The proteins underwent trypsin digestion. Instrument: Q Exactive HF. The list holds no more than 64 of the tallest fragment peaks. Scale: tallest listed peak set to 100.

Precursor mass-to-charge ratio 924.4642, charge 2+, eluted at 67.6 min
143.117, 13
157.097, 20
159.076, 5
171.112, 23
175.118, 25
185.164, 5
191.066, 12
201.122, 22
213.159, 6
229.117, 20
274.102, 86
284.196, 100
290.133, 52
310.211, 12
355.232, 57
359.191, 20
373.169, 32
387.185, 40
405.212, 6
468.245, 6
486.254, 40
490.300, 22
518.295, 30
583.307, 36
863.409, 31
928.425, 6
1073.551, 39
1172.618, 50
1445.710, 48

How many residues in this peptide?
Residues: 18.

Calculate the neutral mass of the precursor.
The calculation (m/z − 1.00728) × 2 returns 1846.914 Da.

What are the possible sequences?
GILAYTEDPIVSADIVGD
Conf.: 99%

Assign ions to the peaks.
143.12 (a2) | 157.10 (internal VG) | 159.08 (internal SA) | 171.11 (b2) | 185.16 (internal IV-CO) | 191.07 (y2) | 201.12 (internal DI-CO) | 213.16 (internal IV) | 229.12 (internal DI) | 274.10 (internal SAD) | 284.20 (b3) | 290.13 (y3) | 310.21 (internal PIV) | 355.23 (b4) | 373.17 (internal VSAD) | 387.19 (internal SADI) | 490.30 (a5) | 518.30 (b5) | 583.31 (internal PIVSAD) | 863.41 (b8) | 1073.55 (b10) | 1172.62 (b11) | 1445.71 (b14)

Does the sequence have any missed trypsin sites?
No missed cleavages.

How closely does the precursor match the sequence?
The deviation from the calculated m/z of 924.4673 is -3.3 ppm.

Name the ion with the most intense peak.
What appears at m/z 284.196 is b3, namely the first 3 residues (GIL), charge 1+.

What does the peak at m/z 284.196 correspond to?
Identity of m/z 284.196: b3 - the first 3 residues (GIL), charge 1+.